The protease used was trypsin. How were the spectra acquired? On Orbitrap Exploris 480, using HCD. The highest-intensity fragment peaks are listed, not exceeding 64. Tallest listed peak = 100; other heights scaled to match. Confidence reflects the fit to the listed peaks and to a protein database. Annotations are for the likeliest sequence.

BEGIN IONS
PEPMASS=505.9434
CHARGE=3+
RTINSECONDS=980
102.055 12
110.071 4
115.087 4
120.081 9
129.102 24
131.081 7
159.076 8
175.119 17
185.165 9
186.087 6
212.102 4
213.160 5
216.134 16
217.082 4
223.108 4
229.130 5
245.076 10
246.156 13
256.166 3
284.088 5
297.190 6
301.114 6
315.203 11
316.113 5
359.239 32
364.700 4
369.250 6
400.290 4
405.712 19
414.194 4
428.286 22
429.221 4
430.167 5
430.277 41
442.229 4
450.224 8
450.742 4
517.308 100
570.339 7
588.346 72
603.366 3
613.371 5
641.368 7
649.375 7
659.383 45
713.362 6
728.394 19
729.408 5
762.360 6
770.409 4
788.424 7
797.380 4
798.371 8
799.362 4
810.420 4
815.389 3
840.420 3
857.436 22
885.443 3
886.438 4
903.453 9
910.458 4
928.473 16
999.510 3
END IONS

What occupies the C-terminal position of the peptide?
Arginine [R].

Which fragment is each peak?
y1 +R at 175.119, y2 +A at 246.156, y3 +I at 359.239, y4 +A at 430.277, y5 +S at 517.308, y6 +A at 588.346, y7 +A at 659.383, y8 +E at 788.424, y9 +D at 903.453, b2 +SK at 216.134, b3 +V at 315.203, b4 +I at 428.286, b6 +GQ at 613.371, b7 +D at 728.394, b7²⁺ at 364.700, b8 +E at 857.436, b8²⁺ at 429.221, b9 +A at 928.473, b10 +A at 999.510, y2-NH3 at 229.130, y6-H2O at 570.339, y7-H2O at 641.368, y8-H2O at 770.409, y9-H2O at 885.443, b3-H2O at 297.190, b9-H2O at 910.458, a4 at 400.290, int. AS-CO at 131.081, int. AS at 159.076, int. VI-CO at 185.165, int. GQ at 186.087, int. VI at 213.160, int. DE-CO at 217.082, int. DE at 245.076, int. AIA at 256.166, int. GQD at 301.114, int. DEA at 316.113, imm(E) at 102.055

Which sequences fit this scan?
* SKVIGQDEAASAIAR [98%]

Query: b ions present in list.
b2, b3, b4, b6, b7, b8, b9 and b10.

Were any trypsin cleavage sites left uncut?
1; cleavage was missed after K2.

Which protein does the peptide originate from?
ATPase AAA-2 domain protein (Amuc_0059, B2ULB6), residues 537 to 551.